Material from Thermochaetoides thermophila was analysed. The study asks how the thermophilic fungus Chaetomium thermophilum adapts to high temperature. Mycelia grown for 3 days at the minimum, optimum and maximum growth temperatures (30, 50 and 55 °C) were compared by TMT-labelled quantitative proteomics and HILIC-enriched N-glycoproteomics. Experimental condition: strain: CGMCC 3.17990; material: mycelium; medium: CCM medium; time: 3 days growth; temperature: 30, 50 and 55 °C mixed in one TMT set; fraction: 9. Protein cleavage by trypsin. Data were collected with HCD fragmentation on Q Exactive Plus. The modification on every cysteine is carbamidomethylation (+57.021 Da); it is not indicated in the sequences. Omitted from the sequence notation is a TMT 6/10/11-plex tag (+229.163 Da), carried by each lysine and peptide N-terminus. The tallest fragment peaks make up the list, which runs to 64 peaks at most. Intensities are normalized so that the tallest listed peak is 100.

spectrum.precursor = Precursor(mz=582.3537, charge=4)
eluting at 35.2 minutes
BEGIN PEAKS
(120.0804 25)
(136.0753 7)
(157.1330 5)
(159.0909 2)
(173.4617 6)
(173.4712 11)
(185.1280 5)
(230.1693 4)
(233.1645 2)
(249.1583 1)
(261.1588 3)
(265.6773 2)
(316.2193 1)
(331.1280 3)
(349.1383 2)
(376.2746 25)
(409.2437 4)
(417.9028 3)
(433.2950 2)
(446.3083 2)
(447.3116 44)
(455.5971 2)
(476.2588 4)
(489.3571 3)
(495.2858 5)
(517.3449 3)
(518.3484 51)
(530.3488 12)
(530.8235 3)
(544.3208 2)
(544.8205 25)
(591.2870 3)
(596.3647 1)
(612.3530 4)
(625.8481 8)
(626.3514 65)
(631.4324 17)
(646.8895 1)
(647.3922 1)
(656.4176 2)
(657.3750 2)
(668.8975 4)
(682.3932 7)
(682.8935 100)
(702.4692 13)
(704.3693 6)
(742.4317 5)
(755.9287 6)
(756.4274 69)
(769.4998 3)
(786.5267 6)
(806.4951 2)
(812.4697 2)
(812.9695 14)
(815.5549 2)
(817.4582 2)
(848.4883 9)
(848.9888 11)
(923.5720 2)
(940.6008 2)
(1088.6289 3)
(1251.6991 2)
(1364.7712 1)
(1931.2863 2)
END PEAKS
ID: DKDTAVYLFLAIAAK
How sure: 99%
Calculated mass: 2325.3917 Da
Intensity explained: 79%
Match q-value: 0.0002
Source protein: Importin N-terminal domain-containing protein (CTHT_0061850, G0SFF4)
Organism: Chaetomium thermophilum
Observed mass: 2325.386 Da
Ion assignments: immonium F at 120.08 | immonium Y at 136.08 | LA-CO internal at 157.13 | LA internal at 185.13 | intact tag at 230.17 | LF-CO internal at 233.16 | LF internal at 261.16 | y4^2 at 316.22 | y1 at 376.27 | b3^2 at 409.24 | y2 at 447.31 | b5^2 at 495.29 | y3 at 518.35 | b6^2 at 544.82 | b7^2 at 626.35 | y4 at 631.43 | b8^2 at 682.89 | y5 at 702.47 | b9^2 at 756.43 | b10^2 at 812.97 | y6 at 815.55 | b11^2 at 848.49 | b11^2 M+1 at 848.99 | b6 at 1088.63 | b7 at 1251.70 | b8 at 1364.77